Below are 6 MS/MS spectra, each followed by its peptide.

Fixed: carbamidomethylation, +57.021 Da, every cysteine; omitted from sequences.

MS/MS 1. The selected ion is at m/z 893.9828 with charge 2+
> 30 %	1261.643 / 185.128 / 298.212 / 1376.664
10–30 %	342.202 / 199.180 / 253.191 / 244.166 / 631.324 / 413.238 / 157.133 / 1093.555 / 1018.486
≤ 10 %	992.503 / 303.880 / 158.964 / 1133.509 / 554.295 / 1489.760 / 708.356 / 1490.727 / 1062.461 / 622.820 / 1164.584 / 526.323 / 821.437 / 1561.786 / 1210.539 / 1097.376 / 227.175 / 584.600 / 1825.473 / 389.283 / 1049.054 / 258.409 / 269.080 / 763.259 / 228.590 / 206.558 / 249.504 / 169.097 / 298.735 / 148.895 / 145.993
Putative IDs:
  IAIIDPATGNITEYAPK, probability 99%
Calculated monoisotopic mass: 1785.9513 Da | Matched intensity: 73% | Protein: Copper resistance protein CopC/CopD (NVIE_014310, A0A060HR63)
Peak identities:
157.133 a2
169.097 int PA
185.128 b2
199.180 int II-CO
227.175 int II
244.166 y2
298.212 b3
342.202 int IID
413.238 int AIID
526.323 b5
554.295 int PATGNI
631.324 y12 2+
708.356 y6
821.437 y7
992.503 y9
1093.555 y10
1164.584 y11
1261.643 y12
1376.664 y13
1489.760 y14

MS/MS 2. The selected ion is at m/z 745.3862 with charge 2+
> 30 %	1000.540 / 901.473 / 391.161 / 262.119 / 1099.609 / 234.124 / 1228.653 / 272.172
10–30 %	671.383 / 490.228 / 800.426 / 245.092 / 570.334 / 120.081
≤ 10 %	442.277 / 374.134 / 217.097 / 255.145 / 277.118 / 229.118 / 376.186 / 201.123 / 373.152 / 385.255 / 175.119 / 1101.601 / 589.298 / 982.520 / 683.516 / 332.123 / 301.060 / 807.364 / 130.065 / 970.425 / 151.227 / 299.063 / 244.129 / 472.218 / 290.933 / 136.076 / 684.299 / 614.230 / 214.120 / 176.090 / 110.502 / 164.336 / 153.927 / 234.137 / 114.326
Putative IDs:
  NFEVVTETQGLPR, probability 99%
Calculated monoisotopic mass: 1488.7573 Da | Matched intensity: 90% | Protein: A-type ATP synthase subunit I (atpI, A0A060HN12)
Peak identities:
120.081 immonium F
175.119 y1
201.123 int VT
229.118 int EV
234.124 a2
245.092 b2-NH3
255.145 y2-NH3
262.119 b2
272.172 y2
277.118 int FE
373.152 b3-H2O
374.134 b3-NH3
376.186 int FEV
385.255 y3
391.161 b3
442.277 y4
472.218 b4-H2O
490.228 b4
570.334 y5
589.298 b5
671.383 y6
800.426 y7
901.473 y8
1000.540 y9
1099.609 y10
1228.653 y11

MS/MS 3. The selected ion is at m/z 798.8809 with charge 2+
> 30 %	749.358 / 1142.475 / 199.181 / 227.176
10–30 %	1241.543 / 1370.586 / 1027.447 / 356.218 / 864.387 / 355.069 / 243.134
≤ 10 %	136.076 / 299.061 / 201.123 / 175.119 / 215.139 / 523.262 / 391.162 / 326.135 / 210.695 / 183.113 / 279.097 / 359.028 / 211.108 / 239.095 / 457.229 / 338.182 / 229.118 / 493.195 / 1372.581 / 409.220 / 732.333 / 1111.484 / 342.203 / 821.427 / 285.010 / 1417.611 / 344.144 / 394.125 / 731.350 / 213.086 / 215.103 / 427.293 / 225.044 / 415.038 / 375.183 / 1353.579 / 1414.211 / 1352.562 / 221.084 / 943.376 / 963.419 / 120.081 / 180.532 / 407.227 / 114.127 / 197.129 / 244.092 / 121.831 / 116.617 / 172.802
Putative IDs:
  ILEVDYDPENAYR, probability 99%
Calculated monoisotopic mass: 1595.7468 Da | Matched intensity: 85% | Protein: Sulfurtransferase (NVIE_000340, A0A060HM05)
Peak identities:
136.076 immonium Y
175.119 y1
199.181 a2
201.123 int EV-CO
211.108 int EV-H2O
213.086 int DP
215.103 int VD
215.139 int LE-CO
227.176 b2
229.118 int EV
243.134 int LE
244.092 int EN
279.097 int DY
326.135 int EVD-H2O
338.182 y2
342.203 int LEV
344.144 int EVD
356.218 b3
375.183 y6 2+
394.125 int DYD
409.220 y3
457.229 int LEVD
493.195 int VDYD
523.262 y4
731.350 y6-H2O
732.333 y6-NH3
749.358 y6
864.387 y7
1027.447 y8
1142.475 y9
1241.543 y10
1370.586 y11

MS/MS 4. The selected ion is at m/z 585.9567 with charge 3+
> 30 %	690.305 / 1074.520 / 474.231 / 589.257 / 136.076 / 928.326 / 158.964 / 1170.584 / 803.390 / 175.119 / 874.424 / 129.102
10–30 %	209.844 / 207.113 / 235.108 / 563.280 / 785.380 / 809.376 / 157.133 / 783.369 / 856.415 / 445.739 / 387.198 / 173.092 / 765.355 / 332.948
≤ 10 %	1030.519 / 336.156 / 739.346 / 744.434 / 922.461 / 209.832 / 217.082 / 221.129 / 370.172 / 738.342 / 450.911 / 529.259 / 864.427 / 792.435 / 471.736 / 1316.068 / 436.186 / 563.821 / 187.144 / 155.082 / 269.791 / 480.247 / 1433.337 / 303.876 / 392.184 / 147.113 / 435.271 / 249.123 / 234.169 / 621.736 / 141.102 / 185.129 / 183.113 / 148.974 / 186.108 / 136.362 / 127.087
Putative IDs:
  YATAGVYGVALTDSPDR, probability 99%
Calculated monoisotopic mass: 1754.8475 Da | Matched intensity: 53% | Protein: Uncharacterized protein (NVIE_024930, A0A060HNN1)
Peak identities:
136.076 immonium Y
155.082 int AT-H2O
157.133 int AL-CO
173.092 int AT
175.119 y1
185.129 int AL
207.113 a2
217.082 int TD
235.108 b2
336.156 b3
370.172 y3-NH3
387.198 y3
474.231 y4
563.280 b6
589.257 y5
690.305 y6
765.355 b8-H2O
783.369 b8
785.380 y7-H2O
803.390 y7
856.415 y8-H2O
864.427 b9-H2O
874.424 y8
1030.519 y10

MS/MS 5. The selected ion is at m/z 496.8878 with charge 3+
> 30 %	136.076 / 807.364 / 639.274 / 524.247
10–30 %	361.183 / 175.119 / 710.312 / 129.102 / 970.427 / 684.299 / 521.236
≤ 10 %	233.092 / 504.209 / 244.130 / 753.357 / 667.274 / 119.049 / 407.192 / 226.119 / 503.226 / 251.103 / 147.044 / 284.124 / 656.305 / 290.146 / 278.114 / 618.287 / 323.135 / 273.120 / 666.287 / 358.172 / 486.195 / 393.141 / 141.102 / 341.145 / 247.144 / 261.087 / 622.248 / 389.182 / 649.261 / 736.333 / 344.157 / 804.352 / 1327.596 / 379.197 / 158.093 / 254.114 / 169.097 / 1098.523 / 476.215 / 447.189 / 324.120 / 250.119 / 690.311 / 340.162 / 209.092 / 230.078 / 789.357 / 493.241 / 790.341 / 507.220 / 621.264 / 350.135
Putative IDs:
  M[Oxidation]M[Oxidation]VAAGKEYDDAR, probability 90%
Calculated monoisotopic mass: 1487.6385 Da | Matched intensity: 38% | Protein: GRAM domain-containing protein (NVIE_025710, A0A060HTS1)
Peak identities:
136.076 immonium Y
158.093 y1-NH3
175.119 y1
344.157 y3-NH3
361.183 y3
476.215 y4
507.220 b9 2+
621.264 y5-H2O
622.248 b11 2+
639.274 y5
649.261 b12-NH3 2+

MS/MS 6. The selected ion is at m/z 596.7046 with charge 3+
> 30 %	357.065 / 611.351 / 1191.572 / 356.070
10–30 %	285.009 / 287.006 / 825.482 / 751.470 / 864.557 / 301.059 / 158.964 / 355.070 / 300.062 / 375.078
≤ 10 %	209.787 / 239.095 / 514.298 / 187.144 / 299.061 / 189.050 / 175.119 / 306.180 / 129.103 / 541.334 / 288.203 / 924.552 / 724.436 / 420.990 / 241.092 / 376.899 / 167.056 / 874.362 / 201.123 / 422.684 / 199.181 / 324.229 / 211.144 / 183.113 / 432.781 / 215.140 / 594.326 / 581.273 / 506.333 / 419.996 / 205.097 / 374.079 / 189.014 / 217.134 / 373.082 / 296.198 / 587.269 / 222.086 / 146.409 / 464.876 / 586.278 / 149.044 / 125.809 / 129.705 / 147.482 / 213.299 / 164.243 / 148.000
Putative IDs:
  LKAEVPLIVTLPPEIR, probability 99%
Calculated monoisotopic mass: 1787.0921 Da | Matched intensity: 29% | Protein: Uncharacterized protein (NVIE_007700, A0A060HE98)
Peak identities:
175.119 y1
288.203 y2
296.198 b3-NH3
306.180 y5 2+
324.229 int PLI
432.781 b8 2+
514.298 y4
541.334 b5
594.326 y5-NH3
611.351 y5
724.436 y6
751.470 b7
825.482 y7
864.557 b8
924.552 y8

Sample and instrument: Sample source (organism): Nitrososphaera viennensis EN76. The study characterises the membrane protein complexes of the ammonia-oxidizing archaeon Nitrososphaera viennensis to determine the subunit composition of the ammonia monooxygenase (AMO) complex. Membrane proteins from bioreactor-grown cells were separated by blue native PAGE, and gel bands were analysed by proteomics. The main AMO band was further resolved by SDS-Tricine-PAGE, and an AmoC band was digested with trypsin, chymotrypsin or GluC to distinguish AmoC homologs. The digestion used trypsin. Note that the instrument was Q Exactive HF. Where isotope peaks gave a fragment's charge, it was converted to its singly charged m/z.